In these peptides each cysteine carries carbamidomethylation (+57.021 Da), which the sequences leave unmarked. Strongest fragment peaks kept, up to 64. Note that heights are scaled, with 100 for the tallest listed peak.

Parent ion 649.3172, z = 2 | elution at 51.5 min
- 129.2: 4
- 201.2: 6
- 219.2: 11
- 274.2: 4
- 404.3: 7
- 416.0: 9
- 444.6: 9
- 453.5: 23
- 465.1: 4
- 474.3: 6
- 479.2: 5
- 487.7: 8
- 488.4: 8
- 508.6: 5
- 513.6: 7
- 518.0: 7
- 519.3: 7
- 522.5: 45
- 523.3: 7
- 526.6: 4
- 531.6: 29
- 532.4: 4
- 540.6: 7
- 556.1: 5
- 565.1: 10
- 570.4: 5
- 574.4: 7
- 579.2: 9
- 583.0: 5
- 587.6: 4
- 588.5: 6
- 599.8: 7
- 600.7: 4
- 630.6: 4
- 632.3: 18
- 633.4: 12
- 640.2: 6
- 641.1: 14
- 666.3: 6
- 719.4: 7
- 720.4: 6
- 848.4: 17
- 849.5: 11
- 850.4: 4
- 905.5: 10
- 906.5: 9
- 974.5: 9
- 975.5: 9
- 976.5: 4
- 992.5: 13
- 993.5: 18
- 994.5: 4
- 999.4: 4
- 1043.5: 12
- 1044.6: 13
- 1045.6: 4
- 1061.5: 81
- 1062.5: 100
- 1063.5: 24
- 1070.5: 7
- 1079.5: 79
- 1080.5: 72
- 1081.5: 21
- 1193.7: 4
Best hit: KFQDLSEGSSIS (prob. 99%)
Modifications: none; Elemental formula: C55H88N14O22; Calculated mass: 1296.6198 Da; Precursor error: +0.1 ppm; Backbone bonds with an ion: 8 of 11; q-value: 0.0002; Organism: Homo sapiens
Fragment assignments:
mz,ion
1062.5,b10-17
1061.5,b10-18
1079.5,b10
1063.5,b10-17 isotope
453.5,b8^2+
632.3,b5
848.4,b7
992.5,b9
219.2,y2
849.5,b7 isotope
905.5,b8
975.5,b9-17
974.5,b9-18
579.2,y6
519.3,b4
404.3,b3
719.4,b6
201.2,y2-18
666.3,y7
976.5,b9-17 isotope

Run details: Organism(s): Homo sapiens. Proteins were digested with trypsin. Precursors were fragmented using CID; instrument: Orbitrap Fusion. Fragments were measured at unit resolution, so match them within 0.5 m/z.